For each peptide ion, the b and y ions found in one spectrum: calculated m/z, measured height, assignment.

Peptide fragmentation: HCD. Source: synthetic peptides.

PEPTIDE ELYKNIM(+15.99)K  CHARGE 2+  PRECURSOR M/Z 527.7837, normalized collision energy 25
147.113:38 (y1);243.134:48 (b2);294.148:21 (y2);325.189:5 (y5²⁺);406.197:7 (b3);406.720:71 (y6²⁺);407.232:29 (y3);454.731:2 (b7²⁺)
463.262:48 (y7²⁺);521.275:42 (y4);534.292:5 (b4);648.335:4 (b5);649.370:44 (y5);761.419:14 (b6);812.433:100 (y6);908.455:23 (b7)
925.518:2 (y7)

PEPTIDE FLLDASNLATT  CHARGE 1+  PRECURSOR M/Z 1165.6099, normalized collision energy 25
489.271:6 (b4);519.277:5 (y5);560.308:11 (b5);606.309:8 (y6);647.340:10 (b6);677.346:5 (y7);761.383:31 (b7);792.373:6 (y8)
874.467:100 (b8);905.457:8 (y9);945.504:70 (b9);1018.542:4 (y10);1046.552:53 (b10)

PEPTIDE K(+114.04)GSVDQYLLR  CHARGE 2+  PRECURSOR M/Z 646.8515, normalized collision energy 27
175.119:35 (y1);288.203:29 (y2);300.167:50 (b2);387.199:32 (b3);401.287:28 (y3);486.267:27 (b4);564.350:29 (y4);601.294:24 (b5)
692.409:59 (y5);729.353:11 (b6);807.436:91 (y6);892.416:13 (b7);906.504:47 (y7);993.536:100 (y8);1005.500:15 (b8);1050.558:94 (y9)
1118.584:14 (b9)